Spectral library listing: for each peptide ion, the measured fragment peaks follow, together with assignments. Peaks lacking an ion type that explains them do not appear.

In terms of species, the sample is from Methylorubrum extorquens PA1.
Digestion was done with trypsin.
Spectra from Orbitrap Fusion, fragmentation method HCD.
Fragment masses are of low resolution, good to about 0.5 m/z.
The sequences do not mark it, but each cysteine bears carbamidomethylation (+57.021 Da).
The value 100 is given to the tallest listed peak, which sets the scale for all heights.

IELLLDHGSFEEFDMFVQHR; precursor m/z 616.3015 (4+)
BEGIN PEAKS
(120.1 76) <immonium F>
(175.1 26) <y1>
(215.2 100) <a2>
(243.0 73) <b2>
(409.2 84) <y6++>
(440.2 53) <y3>
(539.3 59) <y4>
(589.4 32) <y14+++>
(604.9 30) <y9++>
(665.6 32) <y16+++>
(686.5 75) <y5>
(740.9 26) <y18+++>
(786.3 36) <y12++>
(817.5 31) <y6>
(932.4 35) <y7>
(940.9 39) <y15++>
(1062.5 52) <y8-NH3>
END PEAKS
Reliability: firm

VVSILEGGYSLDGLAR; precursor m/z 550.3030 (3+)
BEGIN PEAKS
(136.2 52) <immonium Y>
(171.2 50) <a2>
(175.1 18) <y1>
(199.2 30) <b2>
(286.1 11) <b3>
(359.3 13) <y3>
(381.3 12) <b4-H2O>
(416.2 74) <y4>
(417.2 12) <y4 13C>
(531.3 100) <y5>
(532.3 21) <y5 13C>
(644.4 47) <y6>
(645.4 15) <y6 13C>
(713.4 10) <y7-H2O>
(731.5 55) <y7>
(755.4 12) <b8>
(1008.5 12) <y10>
(1119.6 10) <y11-H2O>
(1250.7 10) <y12>
END PEAKS
Reliability: firm

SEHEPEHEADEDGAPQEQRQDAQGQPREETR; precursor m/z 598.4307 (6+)
BEGIN PEAKS
(276.1 11) <y2>
(483.3 9) <b4>
(581.3 10) <b10++>
(586.4 16) <y10++>
(610.1 33) <y15+++>
(646.1 11) <b11++>
(652.9 28) <y16+++>
(685.4 100) <y17+++>
(731.9 30) <b13++>
(767.6 8) <b14++ or b20+++>
END PEAKS
Reliability: firm

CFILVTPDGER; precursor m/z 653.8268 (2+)
BEGIN PEAKS
(120.1 29) <immonium F>
(133.1 13) <a1>
(175.2 8) <y1>
(280.0 97) <a2>
(308.1 79) <b2>
(361.2 33) <y3>
(393.2 19) <a3>
(421.2 87) <b3>
(422.1 14) <b3 13C>
(476.3 17) <y4>
(506.4 8) <a4>
(534.3 10) <b4>
(556.3 10) <y5-NH3>
(573.3 25) <y5>
(674.4 76) <y6>
(675.4 15) <y6 13C>
(773.4 80) <y7>
(774.4 19) <y7 13C>
(886.5 100) <y8>
(887.5 22) <y8 13C>
(999.6 38) <y9>
(1000.6 16) <y9 13C>
END PEAKS
Reliability: firm